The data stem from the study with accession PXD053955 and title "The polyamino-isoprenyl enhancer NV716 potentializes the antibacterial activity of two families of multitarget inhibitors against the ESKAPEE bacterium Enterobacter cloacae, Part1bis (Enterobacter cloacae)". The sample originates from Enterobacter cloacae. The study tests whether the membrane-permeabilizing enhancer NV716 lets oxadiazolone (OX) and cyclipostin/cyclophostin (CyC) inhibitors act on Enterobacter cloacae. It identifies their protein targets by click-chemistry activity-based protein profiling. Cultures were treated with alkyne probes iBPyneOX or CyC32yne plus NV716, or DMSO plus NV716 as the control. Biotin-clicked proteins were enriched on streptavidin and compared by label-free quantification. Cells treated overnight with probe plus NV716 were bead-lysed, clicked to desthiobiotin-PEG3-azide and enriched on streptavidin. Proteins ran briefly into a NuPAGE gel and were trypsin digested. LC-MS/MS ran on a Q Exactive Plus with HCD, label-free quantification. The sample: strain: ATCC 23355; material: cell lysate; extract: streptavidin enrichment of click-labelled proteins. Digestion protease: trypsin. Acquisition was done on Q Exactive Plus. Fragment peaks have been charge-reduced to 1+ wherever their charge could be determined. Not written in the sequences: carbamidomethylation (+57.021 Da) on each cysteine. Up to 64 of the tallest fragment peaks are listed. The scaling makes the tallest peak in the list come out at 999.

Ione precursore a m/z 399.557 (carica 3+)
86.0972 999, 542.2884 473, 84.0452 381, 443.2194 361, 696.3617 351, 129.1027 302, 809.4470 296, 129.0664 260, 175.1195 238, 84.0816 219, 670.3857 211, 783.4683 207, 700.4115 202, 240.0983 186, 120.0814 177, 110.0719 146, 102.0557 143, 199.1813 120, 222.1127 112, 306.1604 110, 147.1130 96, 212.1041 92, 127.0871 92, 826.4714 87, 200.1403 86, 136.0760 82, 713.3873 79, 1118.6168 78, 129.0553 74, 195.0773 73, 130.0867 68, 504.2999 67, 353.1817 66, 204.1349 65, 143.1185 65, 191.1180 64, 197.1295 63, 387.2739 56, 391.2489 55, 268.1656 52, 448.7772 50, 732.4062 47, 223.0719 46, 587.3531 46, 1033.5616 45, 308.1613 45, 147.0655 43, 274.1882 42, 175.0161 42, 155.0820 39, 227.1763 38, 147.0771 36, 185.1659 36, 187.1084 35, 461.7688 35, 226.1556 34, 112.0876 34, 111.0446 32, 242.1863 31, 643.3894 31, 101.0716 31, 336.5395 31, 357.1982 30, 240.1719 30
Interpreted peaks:
175.1195 y1 +R
306.1604 y2 +M
443.2194 y3 +H
222.1127 y3^2
542.2884 y4 +V
713.3873 y5 +K[+43.0058]
357.1982 y5^2
826.4714 y6 +L
696.3617 y5-NH3
809.4470 y6-NH3
461.7688 y7-NH3^2
240.0983 b2-H2O
353.1817 b3-H2O
102.0557 a1
199.1813 int. IL-CO
227.1763 int. IL
84.0452 imm(E-H2O)
86.0972 imm(L/I)
101.0716 imm(Q)
110.0719 imm(H)
112.0876 imm(R-NH3)
Possible sequences: {"EQILK[+43.0058]VHMR": 0.90}
PTMs: carbamylation on K5
Molecular formula: C51H89N17O14S
Bond coverage: 6 of 8
Neutral mass: 1195.649 Da
Residues whose order the peaks leave open: E1-I3